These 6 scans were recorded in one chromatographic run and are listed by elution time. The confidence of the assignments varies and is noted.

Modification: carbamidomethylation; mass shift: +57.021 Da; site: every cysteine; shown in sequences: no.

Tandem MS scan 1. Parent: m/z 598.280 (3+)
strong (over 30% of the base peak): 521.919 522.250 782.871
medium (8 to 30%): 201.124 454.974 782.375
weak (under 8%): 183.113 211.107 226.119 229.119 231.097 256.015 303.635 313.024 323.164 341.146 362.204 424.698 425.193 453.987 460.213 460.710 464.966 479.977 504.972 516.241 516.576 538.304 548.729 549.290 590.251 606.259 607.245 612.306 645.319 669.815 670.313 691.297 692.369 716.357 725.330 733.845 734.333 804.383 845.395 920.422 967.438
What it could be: {"EVPQ(deam)DQHLEAPADQSK": "50%", "EVPQDQHLEAPADQSK selected as M+1": "35%", "EVPQDQ(deam)HLEAPADQSK": "5%"}
Source protein: Small ribosomal subunit protein mS23 (MRPS23, Q9Y3D9) | Observed mass: 1791.818 Da
Marked peaks, assuming the first: a2 201.124, b2-18 211.107, b2 229.119, y6^2 323.164, y3 362.204, y14^3 522.250, int. PQ(deam)DQH 607.245, y11^2 612.306, y6 645.319, y12^2 669.815, y12^2 M+1 670.313, y7 716.357, y13-18^2 725.330, y13^2 734.333, y14^2 782.871, y8 845.395

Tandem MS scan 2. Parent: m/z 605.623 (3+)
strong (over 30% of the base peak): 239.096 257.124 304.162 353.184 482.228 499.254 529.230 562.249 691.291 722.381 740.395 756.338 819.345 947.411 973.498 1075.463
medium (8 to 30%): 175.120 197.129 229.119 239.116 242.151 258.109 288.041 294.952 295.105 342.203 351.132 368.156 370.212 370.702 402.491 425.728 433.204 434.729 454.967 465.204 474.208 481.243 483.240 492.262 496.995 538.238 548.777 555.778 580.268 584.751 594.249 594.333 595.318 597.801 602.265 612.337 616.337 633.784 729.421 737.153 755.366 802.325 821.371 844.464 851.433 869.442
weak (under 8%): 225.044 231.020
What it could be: {"QLQELQQQQEEEER": "99%"}
Formula: C73H119N23O31 | Bond coverage: 12 of 13 | Source protein: Nitric oxide-associated protein 1 (NOA1, Q8NC60) | Observed mass: 1813.847 Da
Marked peaks: y1 175.120, b2 242.151, int. QQ 257.124, int. QE 258.109, y2 304.162, b3-17 353.184, b3 370.212, y3 433.204, y7-18^2 465.204, y7^2 474.208, b4-18 481.243, b4-17 482.228, b4 499.254, y8-18^2 529.230, y8^2 538.238, y4 562.249, b5-18 594.333, b5-17 595.318, y9^2 602.265, b5 612.337, y5 691.291, b6-18 722.381, b6 740.395, y6-17 802.325, y6 819.345, b7-17 851.433, y7 947.411, y8 1075.463

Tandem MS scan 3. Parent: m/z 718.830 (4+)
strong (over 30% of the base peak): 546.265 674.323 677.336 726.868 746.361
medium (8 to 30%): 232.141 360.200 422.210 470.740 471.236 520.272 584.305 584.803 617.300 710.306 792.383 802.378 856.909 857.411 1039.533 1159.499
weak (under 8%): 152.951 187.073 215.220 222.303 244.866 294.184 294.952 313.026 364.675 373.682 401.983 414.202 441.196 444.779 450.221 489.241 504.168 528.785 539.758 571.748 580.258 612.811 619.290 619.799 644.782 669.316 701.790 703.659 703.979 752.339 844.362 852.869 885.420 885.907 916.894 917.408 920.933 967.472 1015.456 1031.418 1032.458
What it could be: {"RPQYSNPPVQGEVMEGADNQGAGEQGR selected as M+1": "70%", "RPQYSNPPVQGEVMEGADN(deam)QGAGEQGR": "15%"}
Source protein: Y-box-binding protein 1 (YBX1, P67809) | Observed mass: 2871.291 Da (M+1 peak)
Marked peaks, assuming the first: int. GE 187.073, y2 232.141, int. PPV 294.184, y3 360.200, b6-18^2 364.675, b6^2 373.682, int. VQGE 414.202, b7^2 422.210, b8^2 470.740, y4-18 471.236, y4 489.241, b9^2 520.272, y5 546.265, y12-17^2 571.748, y12^2 580.258, b10^2 584.305, b10^2 M+1 584.803, b11^2 612.811, y6 617.300, y13^2 644.782, y7 674.323, b12^2 677.336, y14-17^2 701.790, y14^2 710.306, b13^2 726.868, b6 746.361, b14^2 792.383, y8 802.378, y17-17^2 844.362, y17^2 852.869, b15^2 856.909, b15^2 M+1 857.411, b16^2 885.420, y18^2 916.894, b17^2 920.933, b9 1039.533, y12 1159.499

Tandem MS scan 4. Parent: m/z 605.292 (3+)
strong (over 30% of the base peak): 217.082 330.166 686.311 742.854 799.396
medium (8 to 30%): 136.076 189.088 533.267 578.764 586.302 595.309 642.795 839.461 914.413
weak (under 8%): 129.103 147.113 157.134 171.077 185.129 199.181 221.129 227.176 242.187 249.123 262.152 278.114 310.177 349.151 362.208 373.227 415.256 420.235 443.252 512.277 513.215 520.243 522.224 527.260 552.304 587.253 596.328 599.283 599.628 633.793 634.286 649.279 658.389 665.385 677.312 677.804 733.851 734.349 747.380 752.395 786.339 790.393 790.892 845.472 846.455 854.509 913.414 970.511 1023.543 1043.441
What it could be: {"SELLSQLQ(deam)QHEEESR": "90%", "SELLSQLQQ(deam)HEEESR": "10%"}
Formula: C74H120N22O31 | Bond coverage: 9 of 14 | Source protein: Small ribosomal subunit protein mS31 (MRPS31, Q92665) | Observed mass: 1812.854 Da
Marked peaks, assuming the first: a2 189.088, int. LL-28 199.181, b2 217.082, int. LL 227.176, y2 262.152, b3 330.166, a4 415.256, b4 443.252, b5-18 512.277, y8-18^2 513.215, y8^2 522.224, y13^3 533.267, y9^2 578.764, precursor-18^3 599.283, y10-18^2 633.793, y10-17^2 634.286, y10^2 642.795, y5 649.279, y11-18^2 677.312, y11-17^2 677.804, y11^2 686.311, y12-18^2 733.851, y12-18^2 M+1 734.349, y12^2 742.854, y6 786.339, y13-18^2 790.393, y13-18^2 M+1 790.892, y13^2 799.396, y8 1043.441

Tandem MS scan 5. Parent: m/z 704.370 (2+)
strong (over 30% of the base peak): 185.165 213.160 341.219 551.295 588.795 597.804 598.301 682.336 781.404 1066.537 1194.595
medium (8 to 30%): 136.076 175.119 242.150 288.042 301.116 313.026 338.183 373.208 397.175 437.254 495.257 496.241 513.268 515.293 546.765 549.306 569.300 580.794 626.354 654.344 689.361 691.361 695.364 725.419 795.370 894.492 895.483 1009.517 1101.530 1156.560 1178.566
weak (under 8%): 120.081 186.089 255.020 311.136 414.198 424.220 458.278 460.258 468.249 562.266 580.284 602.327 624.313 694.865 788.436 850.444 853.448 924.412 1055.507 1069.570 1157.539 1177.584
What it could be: {"VLQGDLVMNVYR selected as M+1": "90%"}
Formula: C62H103N17O18S | Bond coverage: 11 of 11 | Source protein: Fatty acid synthase (FASN, P49327) | Observed mass: 1406.725 Da (M+1 peak)
Marked peaks: imm Y 136.076, y1 175.119, a2 185.165, int. QG 186.089, b2 213.160, int. LQ 242.150, int. QGD 301.116, y2 338.183, b3 341.219, int. LQGD 414.198, y3 437.254, b5-18 495.257, b5-17 496.241, b5 513.268, y4 551.295, y10-18^2 588.795, y10^2 597.804, y10^2 M+1 598.301, b6 626.354, y11^2 654.344, y5 682.336, precursor-17^2 695.364, b7 725.419, y6 781.404, y7 894.492, y8 1009.517, y9 1066.537, b10 1069.570, y10 1194.595

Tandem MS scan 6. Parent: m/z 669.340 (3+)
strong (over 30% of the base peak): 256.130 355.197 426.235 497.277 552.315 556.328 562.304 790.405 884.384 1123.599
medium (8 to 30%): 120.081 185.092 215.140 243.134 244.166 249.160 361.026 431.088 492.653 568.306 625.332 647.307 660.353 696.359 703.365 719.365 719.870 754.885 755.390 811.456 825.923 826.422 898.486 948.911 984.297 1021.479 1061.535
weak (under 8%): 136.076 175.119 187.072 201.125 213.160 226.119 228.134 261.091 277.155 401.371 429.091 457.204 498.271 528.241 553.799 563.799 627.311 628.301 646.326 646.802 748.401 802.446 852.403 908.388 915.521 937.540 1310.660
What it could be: {"(carb)-AAAVAAAGAGEPQSPDELLPK": "90%"}
Formula: C86H140N24O31 | Bond coverage: 8 of 20 | Source protein: Mitochondrial import receptor subunit TOM22 homolog (TOMM22, Q9NS69) | Observed mass: 2004.998 Da
Marked peaks: y2 244.166, b6 498.271, y10-17^2 553.799, y10^2 562.304, y12-18^2 646.326, y14^2 719.365, y14^2 M+1 719.870, y15^2 754.885, y15^2 M+1 755.390, y16^2 790.405, y7 811.456, y17^2 825.923, y17^2 M+1 826.422, y8 898.486, y10 1123.599

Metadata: The sample was prepared from Homo sapiens. Enzyme: trypsin. Fragmentation used: HCD.